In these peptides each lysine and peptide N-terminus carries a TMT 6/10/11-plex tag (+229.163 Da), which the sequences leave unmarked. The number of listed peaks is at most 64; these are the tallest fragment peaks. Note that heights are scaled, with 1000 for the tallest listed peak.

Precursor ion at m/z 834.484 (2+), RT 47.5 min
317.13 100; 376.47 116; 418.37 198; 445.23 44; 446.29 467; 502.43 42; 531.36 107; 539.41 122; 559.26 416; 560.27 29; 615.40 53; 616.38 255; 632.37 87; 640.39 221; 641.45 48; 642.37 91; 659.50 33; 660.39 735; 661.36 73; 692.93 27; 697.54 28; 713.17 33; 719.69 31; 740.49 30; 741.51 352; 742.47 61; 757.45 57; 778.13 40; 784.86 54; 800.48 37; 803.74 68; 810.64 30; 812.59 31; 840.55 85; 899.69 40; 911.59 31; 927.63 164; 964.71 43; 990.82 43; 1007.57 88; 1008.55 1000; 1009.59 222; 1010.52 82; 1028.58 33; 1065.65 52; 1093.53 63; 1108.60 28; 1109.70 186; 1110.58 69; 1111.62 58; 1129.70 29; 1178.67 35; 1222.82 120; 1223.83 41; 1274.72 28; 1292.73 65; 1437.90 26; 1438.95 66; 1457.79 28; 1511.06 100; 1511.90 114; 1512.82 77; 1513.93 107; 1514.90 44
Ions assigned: 376.47: y1 +K | 539.41: y2 +Y | 640.39: y3 +T | 741.51: y4 +T | 840.55: y5 +V | 911.59: y6 +A | 1008.55: y7 +P | 1109.70: y8 +T | 1222.82: y9 +L | 317.13: b1 +S | 446.29: b2 +E | 559.26: b3 +L | 660.39: b4 +T | 757.45: b5 +P | 927.63: b7 +AV | 1028.58: b8 +T | 1129.70: b9 +T | 1292.73: b10 +Y | 642.37: b4-H2O | 740.49: b5-NH3 | 810.64: b6-H2O | 1274.72: b10-H2O | 418.37: a2 | 531.36: a3 | 632.37: a4 | 800.48: a6 | 560.27: b3 M+1 | 641.45: y3 M+1 | 661.36: b4 M+1 | 742.47: y4 M+1 | 1009.59: y7 M+1 | 1110.58: y8 M+1 | 1223.83: y9 M+1
Peptide call: SELTPAVTTYK 99%
Elemental formula: C70[13C]8H128N14[15N]2O23
Share of listed intensity explained: 75%
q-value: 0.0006
Protein: Immunoglobulin G-binding protein G (spg, P06654)
Organism: Streptococcus sp.
Termini: one end was not made by the enzyme

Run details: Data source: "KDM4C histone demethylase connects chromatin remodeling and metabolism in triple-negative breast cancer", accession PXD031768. Source organism: Homo sapiens. Experimental condition: extract: KDM4C chromatin immunoprecipitation (RIME). Proteins were cut into peptides with trypsin. Fragmentation: CID; instrument: LTQ Orbitrap Velos. MS2 resolution: low (0.5 m/z tolerance).